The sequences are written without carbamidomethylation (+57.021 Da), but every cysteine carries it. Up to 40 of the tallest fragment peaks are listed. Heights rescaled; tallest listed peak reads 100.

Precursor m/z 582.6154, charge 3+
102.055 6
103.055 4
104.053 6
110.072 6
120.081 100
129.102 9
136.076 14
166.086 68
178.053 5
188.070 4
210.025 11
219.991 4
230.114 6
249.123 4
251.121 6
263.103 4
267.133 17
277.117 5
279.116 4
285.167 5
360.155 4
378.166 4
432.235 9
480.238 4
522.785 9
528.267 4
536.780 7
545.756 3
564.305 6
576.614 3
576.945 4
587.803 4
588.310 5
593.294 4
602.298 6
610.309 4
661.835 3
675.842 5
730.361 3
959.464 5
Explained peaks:
120.081 → imm F
166.086 → y1
267.133 → y2
536.780 → b9++
251.121 → int(MF-CO)
230.114 → int(TQ)
104.053 → imm M
102.055 → imm E
602.298 → b10++
277.117 → int(FE)
959.464 → b8
675.842 → b11++
249.123 → y2-H2O
576.945 → precursor-NH3+++
480.238 → b8++
528.267 → b9-NH3++
378.166 → y3-H2O
279.116 → int(MF)
593.294 → b10-H2O++
730.361 → b6
576.614 → precursor-H2O+++
ID: ANREKMTQIMFETF (high, 99%)
Elemental formula: C76H120N20O23S2
Theoretical neutral mass: 1744.8277 Da
Precursor error: -1.9 ppm
Explained intensity: 71%
Bond coverage: 7 of 13
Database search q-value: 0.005
Specificity: one end was not made by the enzyme

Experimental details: Sample origin: Homo sapiens. Digest: chymotrypsin. MS instrument: Q Exactive Plus | fragmentation: HCD.